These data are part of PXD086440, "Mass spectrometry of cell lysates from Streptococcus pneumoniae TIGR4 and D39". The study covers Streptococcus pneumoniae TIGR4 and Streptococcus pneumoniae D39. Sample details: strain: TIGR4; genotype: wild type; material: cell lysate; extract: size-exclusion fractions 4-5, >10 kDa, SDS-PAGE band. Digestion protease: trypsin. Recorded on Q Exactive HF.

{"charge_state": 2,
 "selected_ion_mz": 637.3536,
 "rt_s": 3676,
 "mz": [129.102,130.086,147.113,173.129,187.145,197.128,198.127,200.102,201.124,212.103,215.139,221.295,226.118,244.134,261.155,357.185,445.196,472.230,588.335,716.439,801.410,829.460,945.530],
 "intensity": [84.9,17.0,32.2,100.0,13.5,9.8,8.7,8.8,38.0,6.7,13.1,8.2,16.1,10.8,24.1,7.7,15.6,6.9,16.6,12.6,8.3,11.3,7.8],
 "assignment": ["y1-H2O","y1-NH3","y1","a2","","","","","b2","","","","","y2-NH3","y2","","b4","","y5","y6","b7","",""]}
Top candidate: SLEDIKDIVNK (prob. 0.99)
Theoretical neutral mass: 1272.6925 Da; Order not shown by the fragments: S1-L2, E3-D4, I8-V9